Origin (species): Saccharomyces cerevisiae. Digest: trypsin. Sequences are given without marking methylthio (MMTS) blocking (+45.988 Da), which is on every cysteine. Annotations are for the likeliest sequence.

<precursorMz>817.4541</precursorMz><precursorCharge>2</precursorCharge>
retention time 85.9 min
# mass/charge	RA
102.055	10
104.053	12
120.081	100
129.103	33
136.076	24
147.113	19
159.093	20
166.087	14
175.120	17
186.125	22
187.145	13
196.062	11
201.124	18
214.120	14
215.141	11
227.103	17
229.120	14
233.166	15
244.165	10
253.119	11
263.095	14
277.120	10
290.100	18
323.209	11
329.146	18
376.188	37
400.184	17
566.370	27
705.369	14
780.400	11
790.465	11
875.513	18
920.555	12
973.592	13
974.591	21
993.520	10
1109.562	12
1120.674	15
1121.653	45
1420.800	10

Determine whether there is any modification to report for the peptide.
No reportable modification.

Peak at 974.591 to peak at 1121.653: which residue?
The two peaks differ by 147.062; this matches phenylalanine (F), residue mass 147.068.

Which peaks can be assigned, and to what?
120.081,imm. F
175.120,y1
186.125,a2
214.120,b2
329.146,b3
400.184,b4
875.513,y8
974.591,y9
1121.653,y10
1420.800,y13

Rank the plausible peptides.
NVDAIFVNIFGGIVR
Reliability: almost certain